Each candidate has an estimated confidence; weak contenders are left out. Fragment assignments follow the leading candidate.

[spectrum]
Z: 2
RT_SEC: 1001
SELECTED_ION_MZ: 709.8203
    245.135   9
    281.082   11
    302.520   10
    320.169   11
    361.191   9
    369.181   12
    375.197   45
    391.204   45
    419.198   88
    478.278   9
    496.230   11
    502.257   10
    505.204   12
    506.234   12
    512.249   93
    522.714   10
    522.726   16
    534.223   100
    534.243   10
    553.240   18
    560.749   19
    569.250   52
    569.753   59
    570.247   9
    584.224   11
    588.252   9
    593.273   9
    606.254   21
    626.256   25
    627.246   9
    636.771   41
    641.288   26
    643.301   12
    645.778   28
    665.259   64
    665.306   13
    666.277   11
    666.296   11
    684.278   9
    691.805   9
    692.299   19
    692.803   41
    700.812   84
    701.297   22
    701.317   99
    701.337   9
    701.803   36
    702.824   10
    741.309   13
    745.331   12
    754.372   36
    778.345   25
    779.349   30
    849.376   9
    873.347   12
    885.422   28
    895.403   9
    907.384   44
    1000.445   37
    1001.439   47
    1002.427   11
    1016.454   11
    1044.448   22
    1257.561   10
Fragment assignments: {"y4": 375.197, "y5 +H": 512.249, "y6 +E": 641.288, "y7 +L": 754.372, "y8 +M": 885.422, "y9 +D": 1000.445, "y10 2+ +H": 569.250, "b4": 419.198, "b5 +D": 534.223, "b6 +M": 665.259, "b7 +L": 778.345, "b8 +E": 907.384, "b9 +H": 1044.448, "b9 2+": 522.726, "b12 2+ +GGN": 636.771, "y7-NH3 2+": 369.181, "a4": 391.204, "a9": 1016.454, "precursor-H2O 2+": 700.812, "precursor-NH3 2+": 701.317, "y10 2+ isotope": 569.753}
Proposed sequence: [Gln->pyro-Glu]-QGIHDMLEHGGNK (prob. 99%)
PTMs: cyclisation to pyroglutamate on the N-terminus
Calculated mass: 1417.6408 Da
Precursor error: -10.4 ppm
Share of listed intensity explained: 62%
Bonds covered: 8 of 12
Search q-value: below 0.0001
Residues whose order the peaks leave open: Q1-I3, G10-N12

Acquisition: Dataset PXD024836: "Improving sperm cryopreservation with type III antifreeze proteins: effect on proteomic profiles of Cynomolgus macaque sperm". The sample: organism: Macaca fascicularis; material: sperm. Cleavage enzyme: trypsin. The mass spectrometer was timsTOF Pro.